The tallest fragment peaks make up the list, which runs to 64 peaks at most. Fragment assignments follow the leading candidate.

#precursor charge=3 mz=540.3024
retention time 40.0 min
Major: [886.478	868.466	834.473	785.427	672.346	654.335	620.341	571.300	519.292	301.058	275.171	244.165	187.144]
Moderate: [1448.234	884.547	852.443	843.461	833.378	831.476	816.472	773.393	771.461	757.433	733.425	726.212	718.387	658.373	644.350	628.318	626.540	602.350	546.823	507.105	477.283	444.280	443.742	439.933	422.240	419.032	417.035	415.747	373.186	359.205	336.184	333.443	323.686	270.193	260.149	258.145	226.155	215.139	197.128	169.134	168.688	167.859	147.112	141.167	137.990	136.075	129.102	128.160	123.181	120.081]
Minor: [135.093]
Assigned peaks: 120.081 is F immonium, 129.102 is y1-H2O, 147.112 is y1, 187.144 is internal TI-CO, 197.128 is internal TI-H2O, 215.139 is internal TI, 258.145 is y2-NH3, 260.149 is y4++, 270.193 is b2, 275.171 is y2, 373.186 is internal PFQ, 422.240 is y3, 443.742 is b7++, 519.292 is y4, 571.300 is b4, 620.341 is y5, 644.350 is a5, 654.335 is b5-H2O, 672.346 is b5, 733.425 is y6, 757.433 is a6, 785.427 is b6, 834.473 is y7, 868.466 is b7-H2O, 886.478 is b7
Putative peptide: IRWDTITLTPFQK
Certainty: 99%
Mods: none
Molecular formula: C76H119N19O20
Monoisotopic mass: 1617.8879 Da
Precursor error: -1.5 ppm
Matched intensity: 62%
Bonds covered: 10 of 12
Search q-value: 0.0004
Observed mass: 1617.885 Da
Residues whose order the peaks leave open: I1-R2, W3-D4

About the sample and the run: Digested with trypsin. Mass spectrometer: Orbitrap Fusion.